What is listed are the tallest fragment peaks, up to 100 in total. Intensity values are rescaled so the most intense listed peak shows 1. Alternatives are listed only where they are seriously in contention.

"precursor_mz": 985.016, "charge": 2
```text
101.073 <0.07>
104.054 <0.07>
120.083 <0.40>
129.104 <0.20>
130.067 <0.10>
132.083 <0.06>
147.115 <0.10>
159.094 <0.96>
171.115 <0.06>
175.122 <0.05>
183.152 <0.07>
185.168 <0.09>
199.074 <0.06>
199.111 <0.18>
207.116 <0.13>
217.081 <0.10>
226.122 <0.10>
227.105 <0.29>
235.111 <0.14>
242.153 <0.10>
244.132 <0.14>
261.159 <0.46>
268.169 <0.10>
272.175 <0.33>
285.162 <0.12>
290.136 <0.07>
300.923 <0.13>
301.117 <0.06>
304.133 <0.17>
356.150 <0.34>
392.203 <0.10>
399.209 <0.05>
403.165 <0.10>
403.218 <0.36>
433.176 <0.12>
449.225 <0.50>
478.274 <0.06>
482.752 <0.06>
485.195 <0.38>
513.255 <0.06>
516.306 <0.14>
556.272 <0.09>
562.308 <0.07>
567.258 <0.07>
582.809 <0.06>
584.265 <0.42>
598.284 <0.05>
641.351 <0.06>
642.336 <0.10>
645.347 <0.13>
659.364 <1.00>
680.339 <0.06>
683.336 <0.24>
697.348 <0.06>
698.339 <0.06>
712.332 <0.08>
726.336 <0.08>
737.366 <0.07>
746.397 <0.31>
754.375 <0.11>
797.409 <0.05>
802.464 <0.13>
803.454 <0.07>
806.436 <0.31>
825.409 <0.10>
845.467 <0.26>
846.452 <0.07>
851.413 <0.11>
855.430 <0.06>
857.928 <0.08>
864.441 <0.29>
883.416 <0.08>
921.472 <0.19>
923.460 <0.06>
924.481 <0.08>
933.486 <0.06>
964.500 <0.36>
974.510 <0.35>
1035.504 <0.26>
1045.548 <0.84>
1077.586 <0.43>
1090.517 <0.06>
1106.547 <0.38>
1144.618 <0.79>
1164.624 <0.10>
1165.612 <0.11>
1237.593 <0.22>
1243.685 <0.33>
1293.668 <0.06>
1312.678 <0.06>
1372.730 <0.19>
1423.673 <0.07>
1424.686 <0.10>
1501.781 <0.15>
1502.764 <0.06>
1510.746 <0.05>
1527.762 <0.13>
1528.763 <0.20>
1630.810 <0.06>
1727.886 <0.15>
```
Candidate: GALPEEEVVAEVTEIMPR - 99%
Modifications: none
Calculated mass: 1967.9874 Da
Matched intensity: 40%
Cleavages seen: 15 of 17
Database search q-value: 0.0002
Precursor neutral mass: 1968.017 Da
Ions assigned: 175.122 is y1, 272.175 is y2, 403.218 is y3, 516.306 is y4, 645.347 is y5, 746.397 is y6, 845.467 is y7, 974.510 is y8, 1045.548 is y9, 1144.618 is y10, 1243.685 is y11, 1372.730 is y12, 1501.781 is y13, 1630.810 is y14, 1727.886 is y15, 864.441 is y15^2, 242.153 is b3, 726.336 is b7, 825.409 is b8, 924.481 is b9, 855.430 is y15-18^2, 1106.547 is b11-18, 101.073 is a2, 797.409 is a8, 356.150 is int(PEE), 485.195 is int(PEEE), 584.265 is int(PEEEV), 683.336 is int(PEEEVV), 104.054 is immonium M
Probably mixed in: GVQISHDNLISFSEWMANDFPLGMNK [z=3] - 147.115 is y1, 261.159 is y2, 285.162 is b3, 392.203 is y3, 449.225 is y4, 562.308 is y5, 659.364 is y6, 737.366 is b7, 806.436 is y7, 851.413 is b8, 964.500 is b9, 1035.504 is y9, 1077.586 is b10, 1164.624 is b11, 1237.593 is y11, 1423.673 is y12, 1527.762 is b14

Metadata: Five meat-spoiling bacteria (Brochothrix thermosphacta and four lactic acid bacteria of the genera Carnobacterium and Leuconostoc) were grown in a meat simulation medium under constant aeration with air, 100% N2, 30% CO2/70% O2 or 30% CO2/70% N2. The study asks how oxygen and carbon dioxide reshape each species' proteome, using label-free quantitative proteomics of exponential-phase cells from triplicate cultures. Proteolysis: trypsin. Setup: Q Exactive HF-X, HCD.